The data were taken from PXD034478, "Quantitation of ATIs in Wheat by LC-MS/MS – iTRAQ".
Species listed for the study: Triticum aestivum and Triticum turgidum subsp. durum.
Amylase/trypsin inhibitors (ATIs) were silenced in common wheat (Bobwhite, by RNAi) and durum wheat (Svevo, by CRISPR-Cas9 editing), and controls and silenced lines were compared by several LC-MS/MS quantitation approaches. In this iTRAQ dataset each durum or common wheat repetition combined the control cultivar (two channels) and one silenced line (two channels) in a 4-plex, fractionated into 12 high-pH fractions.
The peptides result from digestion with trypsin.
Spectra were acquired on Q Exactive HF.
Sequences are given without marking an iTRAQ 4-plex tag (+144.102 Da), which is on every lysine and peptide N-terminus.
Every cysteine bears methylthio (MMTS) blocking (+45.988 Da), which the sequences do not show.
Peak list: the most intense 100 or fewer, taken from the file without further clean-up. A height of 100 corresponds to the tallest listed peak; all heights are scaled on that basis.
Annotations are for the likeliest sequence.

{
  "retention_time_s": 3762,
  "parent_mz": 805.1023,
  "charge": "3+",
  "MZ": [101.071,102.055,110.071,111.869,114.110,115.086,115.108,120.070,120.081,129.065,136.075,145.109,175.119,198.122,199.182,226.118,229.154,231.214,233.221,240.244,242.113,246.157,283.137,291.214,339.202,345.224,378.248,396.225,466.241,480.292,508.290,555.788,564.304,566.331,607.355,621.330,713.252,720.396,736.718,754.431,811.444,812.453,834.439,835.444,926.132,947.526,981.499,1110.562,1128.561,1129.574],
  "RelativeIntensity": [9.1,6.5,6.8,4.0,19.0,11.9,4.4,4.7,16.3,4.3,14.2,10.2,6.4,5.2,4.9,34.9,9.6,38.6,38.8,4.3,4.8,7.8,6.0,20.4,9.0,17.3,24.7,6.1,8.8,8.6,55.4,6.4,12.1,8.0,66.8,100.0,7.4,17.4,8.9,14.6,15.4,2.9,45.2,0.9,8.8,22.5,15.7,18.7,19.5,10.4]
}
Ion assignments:
* 291.21 = y1+
* 378.25 = y2+
* 564.30 = y4+
* 621.33 = y5+
* 720.40 = y6+
* 834.44 = y7+
* 947.53 = y8+
* 246.16 = b1+
* 345.22 = b2+
* 508.29 = b3+
* 607.36 = b4+
* 754.43 = b5+
* 811.44 = b6+
* 1128.56 = b9+
* 981.50 = b8-H2O+
* 1110.56 = b9-H2O+
* 480.29 = a3+
* 198.12 = int PQ-CO
* 226.12 = int PQ
* 339.20 = int PQL
* 566.33 = int PQLLN
* 101.07 = imm(Q)
* 102.06 = imm(E)
* 120.08 = imm(F)
* 136.08 = imm(Y)
* 145.11 = cleaved tag
* 114.11 = reporter ion
* 115.11 = reporter ion
* 812.45 = b6+ iso1
* 835.44 = y7+ iso1
Shortlist:
- TVYVFGSTEPQLLNVGGESK - 0.99
PTMs: only the fixed ones
Chemical formula: C103[13C]6H173N25[15N]2O34
Precursor error: +2.9 ppm
Species: Triticum turgidum
Neutral mass: 2412.285 Da